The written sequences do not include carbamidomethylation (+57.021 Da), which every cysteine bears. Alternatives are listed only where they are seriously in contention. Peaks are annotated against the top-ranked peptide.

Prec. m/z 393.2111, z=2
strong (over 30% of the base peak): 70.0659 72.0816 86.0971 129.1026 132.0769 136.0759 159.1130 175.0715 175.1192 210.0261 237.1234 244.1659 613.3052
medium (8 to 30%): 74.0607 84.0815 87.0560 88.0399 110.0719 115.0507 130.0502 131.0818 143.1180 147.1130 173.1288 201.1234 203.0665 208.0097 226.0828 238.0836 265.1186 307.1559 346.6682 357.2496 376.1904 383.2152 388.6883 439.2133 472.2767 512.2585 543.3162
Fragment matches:
147.1130 y1 +K
244.1659 y2 +P
357.2496 y3 +L
472.2767 y4 +D
543.3162 y5 +A
129.1026 y1-18
226.0828 b2-17
87.0560 a1
70.0659 immonium P
84.0815 immonium K-17
86.0971 immonium L/I
88.0399 immonium D
Match: NQADLPK 99%
Monoisotopic mass: 784.4079 Da
Matched intensity: 31%
Backbone bonds with an ion: 5 of 6
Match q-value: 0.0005
Protein's organism: Ectocarpus siliculosus
Measured neutral mass: 784.408 Da
Residues the ladder does not order: N1-Q2

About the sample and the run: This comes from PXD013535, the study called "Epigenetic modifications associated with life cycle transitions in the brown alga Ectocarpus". The material is from Ectocarpus siliculosus. Conditions of this sample: strain: Ec32; material: histones from isolated nuclei; extract: acid-extracted histones, SDS-PAGE gel band, protease digest. enzyme=trypsin. Note that the data were acquired on Q Exactive HF-X with HCD fragmentation.